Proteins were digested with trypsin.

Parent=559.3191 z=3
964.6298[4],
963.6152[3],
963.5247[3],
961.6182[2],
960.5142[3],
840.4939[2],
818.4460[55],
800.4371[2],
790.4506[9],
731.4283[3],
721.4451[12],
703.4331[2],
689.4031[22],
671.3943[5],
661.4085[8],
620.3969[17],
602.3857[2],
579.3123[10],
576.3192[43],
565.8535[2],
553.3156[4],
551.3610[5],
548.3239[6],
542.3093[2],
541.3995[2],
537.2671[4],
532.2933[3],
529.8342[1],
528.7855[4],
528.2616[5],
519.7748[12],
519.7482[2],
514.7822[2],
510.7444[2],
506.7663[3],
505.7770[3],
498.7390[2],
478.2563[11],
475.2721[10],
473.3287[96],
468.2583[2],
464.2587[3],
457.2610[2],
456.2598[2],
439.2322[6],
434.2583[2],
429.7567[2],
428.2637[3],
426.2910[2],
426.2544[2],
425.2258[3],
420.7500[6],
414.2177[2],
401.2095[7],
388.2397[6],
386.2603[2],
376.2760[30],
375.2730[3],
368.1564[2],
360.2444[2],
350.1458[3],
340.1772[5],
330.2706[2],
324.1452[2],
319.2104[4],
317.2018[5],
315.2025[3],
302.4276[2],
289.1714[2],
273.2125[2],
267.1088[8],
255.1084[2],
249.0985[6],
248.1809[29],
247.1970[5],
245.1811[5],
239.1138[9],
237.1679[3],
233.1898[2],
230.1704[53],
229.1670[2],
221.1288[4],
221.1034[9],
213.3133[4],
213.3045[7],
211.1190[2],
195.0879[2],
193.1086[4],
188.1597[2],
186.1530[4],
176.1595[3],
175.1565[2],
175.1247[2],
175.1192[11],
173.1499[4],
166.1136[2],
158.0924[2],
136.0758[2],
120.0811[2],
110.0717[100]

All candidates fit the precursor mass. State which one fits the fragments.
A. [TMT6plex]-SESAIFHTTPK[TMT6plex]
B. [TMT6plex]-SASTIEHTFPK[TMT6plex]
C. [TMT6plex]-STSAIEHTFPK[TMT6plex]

Answer: B

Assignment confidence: confident
Fragment assignments: 110.0717 imm(H) | 120.0811 imm(F) | 211.1190 internal HT-CO | 221.1034 internal HT-H2O | 230.1704 intact tag | 237.1679 y2++ | 239.1138 internal HT | 249.0985 internal EH-H2O | 267.1088 internal EH | 317.2018 b1 | 350.1458 internal EHT-H2O | 360.2444 a2 | 368.1564 internal EHT | 376.2760 y1 | 388.2397 b2 | 420.7500 y5-H2O++ | 429.7567 y5++ | 457.2610 b3-H2O | 473.3287 y2 | 475.2721 b3 | 478.2563 b7++ | 519.7748 b8-H2O++ | 528.7855 b8++ | 542.3093 y7-NH3++ | 548.3239 a4 | 553.3156 prec-H2O+++ | 576.3192 b4 | 602.3857 y3-H2O | 620.3969 y3 | 661.4085 a5 | 671.3943 b5-H2O | 689.4031 b5 | 703.4331 y4-H2O | 721.4451 y4 | 790.4506 a6 | 800.4371 b6-H2O | 818.4460 b6 | 840.4939 y5-H2O